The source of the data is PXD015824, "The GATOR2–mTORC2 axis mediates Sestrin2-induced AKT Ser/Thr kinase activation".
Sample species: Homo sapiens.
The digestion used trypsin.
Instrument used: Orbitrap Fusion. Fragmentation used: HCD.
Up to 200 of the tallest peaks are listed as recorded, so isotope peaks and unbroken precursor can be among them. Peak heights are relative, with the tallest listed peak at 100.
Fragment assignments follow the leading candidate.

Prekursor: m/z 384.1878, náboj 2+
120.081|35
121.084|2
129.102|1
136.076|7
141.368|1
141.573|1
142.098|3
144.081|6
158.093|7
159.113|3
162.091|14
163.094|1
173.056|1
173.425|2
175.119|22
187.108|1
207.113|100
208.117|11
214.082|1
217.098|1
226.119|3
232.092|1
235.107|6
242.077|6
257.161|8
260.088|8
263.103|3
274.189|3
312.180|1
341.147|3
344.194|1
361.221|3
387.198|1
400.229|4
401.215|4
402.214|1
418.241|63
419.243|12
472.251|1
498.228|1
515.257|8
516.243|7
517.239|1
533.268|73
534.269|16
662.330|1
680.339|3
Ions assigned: 175.119 [y1 +R]; 274.189 [y2 +V]; 361.221 [y3 +S]; 418.241 [y4 +G]; 533.268 [y5 +D]; 680.339 [y6 +F]; 235.107 [b2 +SF]; 158.093 [y1-NH3]; 257.161 [y2-NH3]; 344.194 [y3-NH3]; 400.229 [y4-H2O]; 401.215 [y4-NH3]; 515.257 [y5-H2O]; 516.243 [y5-NH3]; 662.330 [y6-H2O]; 217.098 [b2-H2O]; 207.113 [a2]; 159.113 [int SV-CO]; 173.056 [int DG]; 187.108 [int SV]; 242.077 [int DGS-H2O]; 260.088 [int DGS]; 263.103 [int FD]; 120.081 [Imm-F]; 121.084 [Imm-F iso1]; 208.117 [a2 iso1]; 402.214 [y4-NH3 iso1]; 419.243 [y4 iso1]; 534.269 [y5 iso1]
Shortlist: {"SFDGSVR": "high, 99%"}
Elemental formula: C32H50N10O12 | Matched intensity: 89% | Cleavages seen: 6 of 6 | From protein: Nucleolin (NCL, P19338) | Organism: Homo sapiens | Specificity: one end was not made by the enzyme